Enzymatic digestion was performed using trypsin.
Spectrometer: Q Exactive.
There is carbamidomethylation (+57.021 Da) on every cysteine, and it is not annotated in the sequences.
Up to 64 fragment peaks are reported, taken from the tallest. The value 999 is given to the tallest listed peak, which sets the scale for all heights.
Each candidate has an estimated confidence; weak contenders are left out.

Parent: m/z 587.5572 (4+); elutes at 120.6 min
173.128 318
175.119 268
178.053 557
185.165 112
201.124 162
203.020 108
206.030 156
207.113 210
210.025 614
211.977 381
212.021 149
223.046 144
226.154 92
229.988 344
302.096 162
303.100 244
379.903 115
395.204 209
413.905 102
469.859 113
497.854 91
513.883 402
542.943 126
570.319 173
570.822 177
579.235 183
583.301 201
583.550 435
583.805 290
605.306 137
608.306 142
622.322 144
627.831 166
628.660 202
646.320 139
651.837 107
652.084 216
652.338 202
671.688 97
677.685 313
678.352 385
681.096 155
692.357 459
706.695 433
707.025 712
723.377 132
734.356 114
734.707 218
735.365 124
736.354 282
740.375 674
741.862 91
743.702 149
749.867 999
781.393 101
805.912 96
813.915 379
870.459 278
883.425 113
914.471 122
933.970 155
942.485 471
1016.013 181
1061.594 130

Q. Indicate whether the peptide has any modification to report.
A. The answer is no.

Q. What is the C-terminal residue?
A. R, that is, arginine.

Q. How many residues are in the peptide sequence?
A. Number of residues: 20.

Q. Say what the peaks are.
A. 175.119 [y1 +R], 395.204 [y3 +YG], 622.322 [y5 +NL], 723.377 [y6 +T], 870.459 [y7 +F], 570.319 [y9^2 +RI], 627.831 [y10^2 +D], 692.357 [y11^2 +E], 749.867 [y12^2 +D], 813.915 [y13^2 +K], 542.943 [y13^3], 942.485 [y16^2 +GSL], 628.660 [y16^3], 1016.013 [y17^2 +F], 677.685 [y17^3], 706.695 [y18^3 +S], 740.375 [y19^3 +T], 608.306 [b6], 605.306 [y5-NH3], 933.970 [y16-NH3^2], 583.301 [precursor-NH3^4], 173.128 [internal SL-CO], 201.124 [internal SL], 570.822 [y9^2+i], 583.550 [precursor-NH3^4+i], 583.805 [precursor-NH3^4+2i], 707.025 [y18^3+i]

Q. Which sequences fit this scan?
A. KTSFGSLKDEDRIFTNLYGR, 0.99

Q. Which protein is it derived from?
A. NADH dehydrogenase [ubiquinone] flavoprotein 1, mitochondrial (NDUFV1, P49821, Homo sapiens), residues 29 to 48; it is shared, with other genes numbering 1.

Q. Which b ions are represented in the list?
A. b6.

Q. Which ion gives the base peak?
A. That's y12^2 at m/z 749.867, in other words the last 12 residues (DEDRIFTNLYGR), charge 2+.

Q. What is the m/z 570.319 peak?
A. The peak at m/z 570.319 is assigned to y9^2, which represents the last 9 residues (RIFTNLYGR), charge 2+.